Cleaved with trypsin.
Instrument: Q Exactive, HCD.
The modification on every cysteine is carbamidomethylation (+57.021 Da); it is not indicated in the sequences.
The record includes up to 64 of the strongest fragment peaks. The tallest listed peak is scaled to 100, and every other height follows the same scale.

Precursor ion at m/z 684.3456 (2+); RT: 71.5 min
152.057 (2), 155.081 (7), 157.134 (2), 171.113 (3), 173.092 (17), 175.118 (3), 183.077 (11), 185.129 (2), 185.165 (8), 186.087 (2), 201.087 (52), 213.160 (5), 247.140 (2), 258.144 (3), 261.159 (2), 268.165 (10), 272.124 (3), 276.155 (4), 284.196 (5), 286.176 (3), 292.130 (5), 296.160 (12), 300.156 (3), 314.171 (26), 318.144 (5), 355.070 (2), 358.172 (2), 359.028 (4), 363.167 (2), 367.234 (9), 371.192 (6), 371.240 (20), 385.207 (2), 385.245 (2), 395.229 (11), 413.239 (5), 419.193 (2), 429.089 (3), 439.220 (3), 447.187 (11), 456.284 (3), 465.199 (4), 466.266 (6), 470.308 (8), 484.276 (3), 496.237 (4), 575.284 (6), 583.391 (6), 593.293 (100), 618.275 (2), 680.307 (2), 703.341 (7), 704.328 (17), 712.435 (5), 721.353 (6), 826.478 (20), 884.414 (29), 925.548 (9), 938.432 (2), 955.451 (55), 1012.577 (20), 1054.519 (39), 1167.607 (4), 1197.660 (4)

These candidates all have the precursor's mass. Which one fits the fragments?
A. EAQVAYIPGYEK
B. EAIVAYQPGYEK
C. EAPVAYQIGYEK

B

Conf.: very strong
Marked peaks: 155.08 (internal PG); 157.13 (internal AI-CO); 171.11 (internal VA); 173.09 (a2); 183.08 (b2-H2O); 185.13 (internal AI); 185.17 (internal IV-CO); 201.09 (b2); 213.16 (internal IV); 258.14 (y2-H2O); 276.16 (y2); 284.20 (internal AIV); 286.18 (a3); 292.13 (internal YQ); 296.16 (b3-H2O); 314.17 (b3); 318.14 (internal PGY); 363.17 (internal AYQ); 385.25 (a4); 395.23 (b4-H2O); 413.24 (b4); 439.22 (y3); 447.19 (internal PGYE); 456.28 (a5); 466.27 (b5-H2O); 484.28 (b5); 496.24 (y4); 575.28 (y5-H2O); 593.29 (y5); 703.34 (y6-H2O); 704.33 (y6-NH3); 721.35 (y6); 884.41 (y7); 938.43 (y8-NH3); 955.45 (y8); 1054.52 (y9); 1167.61 (y10)